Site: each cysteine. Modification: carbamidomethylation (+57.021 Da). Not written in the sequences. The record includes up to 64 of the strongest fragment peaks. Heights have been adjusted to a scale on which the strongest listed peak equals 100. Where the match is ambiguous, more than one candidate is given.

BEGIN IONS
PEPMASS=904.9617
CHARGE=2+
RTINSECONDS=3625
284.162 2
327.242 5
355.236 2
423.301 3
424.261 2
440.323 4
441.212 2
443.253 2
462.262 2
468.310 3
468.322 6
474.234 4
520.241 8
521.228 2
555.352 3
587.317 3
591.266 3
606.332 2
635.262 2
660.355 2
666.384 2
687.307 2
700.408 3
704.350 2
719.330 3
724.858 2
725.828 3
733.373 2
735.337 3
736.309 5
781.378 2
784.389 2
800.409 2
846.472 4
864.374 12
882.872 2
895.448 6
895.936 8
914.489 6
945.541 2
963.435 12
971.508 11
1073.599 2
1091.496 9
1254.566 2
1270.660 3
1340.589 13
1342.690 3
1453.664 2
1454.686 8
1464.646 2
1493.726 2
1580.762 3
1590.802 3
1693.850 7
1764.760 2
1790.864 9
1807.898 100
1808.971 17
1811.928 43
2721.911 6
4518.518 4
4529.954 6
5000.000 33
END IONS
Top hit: AGLILSYQVQTDSEER
Match confidence: 99%
PTMs: none; Formula: C77H125N21O29; Precursor error: +7.5 ppm; Matched intensity: 24%; Backbone bonds with an ion: 10 of 15; Measured neutral mass: 1807.909 Da; Order taken from the database: A1-L3, S13-R16
Matched peaks: {"963.44": "y8", "864.37": "y7", "1091.50": "y9", "1454.69": "y12", "895.94": "prec-H2O^2+", "520.24": "y4", "468.32": "b5", "736.31": "y6", "327.24": "a4", "846.47": "b8", "440.32": "a5", "719.33": "y12-NH3^2+", "555.35": "b6", "700.41": "b7-H2O", "1254.57": "y10", "355.24": "b4", "784.39": "y13^2+", "1073.60": "b10", "635.26": "y5", "945.54": "b9"}

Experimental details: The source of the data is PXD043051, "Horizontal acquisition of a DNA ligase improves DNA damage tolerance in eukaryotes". The biological material was derived from Adineta vaga. Experimental condition: material: whole animal soluble protein extract. Proteins were digested with trypsin. Instrument = timsTOF Pro.